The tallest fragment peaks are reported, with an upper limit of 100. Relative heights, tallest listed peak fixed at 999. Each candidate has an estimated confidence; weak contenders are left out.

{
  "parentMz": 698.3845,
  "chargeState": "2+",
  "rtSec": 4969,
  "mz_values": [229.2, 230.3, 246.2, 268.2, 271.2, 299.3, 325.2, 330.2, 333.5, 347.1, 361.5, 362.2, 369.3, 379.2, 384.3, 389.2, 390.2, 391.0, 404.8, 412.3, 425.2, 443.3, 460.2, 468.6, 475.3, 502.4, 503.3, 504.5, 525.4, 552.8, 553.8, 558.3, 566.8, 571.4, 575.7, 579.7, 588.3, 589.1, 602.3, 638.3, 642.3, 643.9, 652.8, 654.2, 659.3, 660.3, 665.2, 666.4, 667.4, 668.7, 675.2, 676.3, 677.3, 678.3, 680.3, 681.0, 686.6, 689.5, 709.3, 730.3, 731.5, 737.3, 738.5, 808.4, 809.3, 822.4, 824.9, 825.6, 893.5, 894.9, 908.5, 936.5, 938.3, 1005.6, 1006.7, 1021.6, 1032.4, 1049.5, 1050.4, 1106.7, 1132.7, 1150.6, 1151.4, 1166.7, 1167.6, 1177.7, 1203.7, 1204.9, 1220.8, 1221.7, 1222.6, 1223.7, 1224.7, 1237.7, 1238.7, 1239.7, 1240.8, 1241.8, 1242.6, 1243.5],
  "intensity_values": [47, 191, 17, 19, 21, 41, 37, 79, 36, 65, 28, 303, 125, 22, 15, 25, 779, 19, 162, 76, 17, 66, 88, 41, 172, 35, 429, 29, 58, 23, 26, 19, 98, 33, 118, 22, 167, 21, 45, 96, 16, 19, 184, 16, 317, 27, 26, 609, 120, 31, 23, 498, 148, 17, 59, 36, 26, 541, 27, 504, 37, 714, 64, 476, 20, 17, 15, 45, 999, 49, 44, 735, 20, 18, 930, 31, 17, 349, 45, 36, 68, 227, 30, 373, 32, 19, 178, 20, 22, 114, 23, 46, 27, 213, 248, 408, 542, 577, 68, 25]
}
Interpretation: (tmt)-C(cam)LYAAQLTAR
Probability correct: 0.99
Mods: a TMT 6/10/11-plex tag on the N-terminus and carbamidomethylation on C1
Chemical formula: C58[13C]4H103N16[15N]O17S
Error: +0.1 ppm
Explained intensity: 63%
Bonds covered: 9 of 9
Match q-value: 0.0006
Peak assignments: y3 = 347.1, y4 = 460.2, y5 = 588.3, y6 = 659.3, y7 = 730.3, y8 = 893.5, y9 = 1006.7, b1 = 390.2, b2 = 503.3, b3 = 666.4, b4 = 737.3, b5 = 808.4, b6 = 936.5, b7 = 1049.5, b8 = 1150.6, b9 = 1221.7, y2-NH3 = 229.2, y4-NH3 = 443.3, b8-H2O = 1132.7, b9-H2O = 1203.7, a1 = 362.2, a2 = 475.3, a3 = 638.3, a6 = 908.5, precursor-H2O^2 = 689.5, y5 13C = 589.1, y6 13C = 660.3, b3 13C = 667.4, y7 13C = 731.5, b4 13C = 738.5, b5 13C = 809.3, b7 13C = 1050.4, b9-H2O 13C = 1204.9, b9 13C = 1222.6

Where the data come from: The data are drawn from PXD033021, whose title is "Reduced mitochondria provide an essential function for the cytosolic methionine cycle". The sample was taken from Paratrimastix pyriformis. The sample: material: cells; tmt channels: differential centrifugation subcellular fractions (LOPIT). The peptides result from digestion with trypsin. Fragment spectra were generated by CID and measured on Orbitrap Fusion. Fragment tolerance: 0.5 m/z.